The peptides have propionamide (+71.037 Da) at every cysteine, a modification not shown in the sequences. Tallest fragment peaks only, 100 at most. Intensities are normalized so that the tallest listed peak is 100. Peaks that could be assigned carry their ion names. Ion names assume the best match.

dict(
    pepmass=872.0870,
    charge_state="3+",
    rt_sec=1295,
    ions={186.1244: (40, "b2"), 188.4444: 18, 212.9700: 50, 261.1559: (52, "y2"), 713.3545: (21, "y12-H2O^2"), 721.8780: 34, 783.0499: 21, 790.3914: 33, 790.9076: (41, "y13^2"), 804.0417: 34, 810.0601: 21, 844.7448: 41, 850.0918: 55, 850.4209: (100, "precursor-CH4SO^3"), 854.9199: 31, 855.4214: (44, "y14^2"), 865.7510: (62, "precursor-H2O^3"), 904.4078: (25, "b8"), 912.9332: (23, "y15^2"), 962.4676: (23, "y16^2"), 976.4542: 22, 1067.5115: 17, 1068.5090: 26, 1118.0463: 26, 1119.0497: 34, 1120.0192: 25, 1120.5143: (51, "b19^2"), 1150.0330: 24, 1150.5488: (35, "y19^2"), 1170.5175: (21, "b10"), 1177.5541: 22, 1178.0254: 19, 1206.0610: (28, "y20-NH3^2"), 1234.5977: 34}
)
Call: GKQTM(ox)QVDEHPRPQ(deam)TTMEQLNK selected as M+1
Conf.: speculative
Close rivals: GKQTM(ox)QVDEHPRPQTTMEQ(deam)LNK selected as M+1, speculative; GKQTM(ox)QVDEHPRPQTTMEQLNK selected as M+2, speculative; GKQTM(ox)QVDEHPRPQTTMEQLN(deam)K selected as M+1, speculative
Source protein: 3-ketoacyl-CoA thiolase, mitochondrial (ACAA2, Q3T0R7) | Protein positions: 213-234 | Organism: Bos taurus | Precursor neutral mass: 2613.239 Da (M+1 peak)

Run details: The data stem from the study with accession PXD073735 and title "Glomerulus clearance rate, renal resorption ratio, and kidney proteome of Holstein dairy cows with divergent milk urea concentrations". The material is from Bos taurus. Experimental condition: strain: German Holstein; material: kidney cortex and medulla; medium: total mixed ration, 15% crude protein. The sample was digested using trypsin. The measurements were made on Q Exactive HF.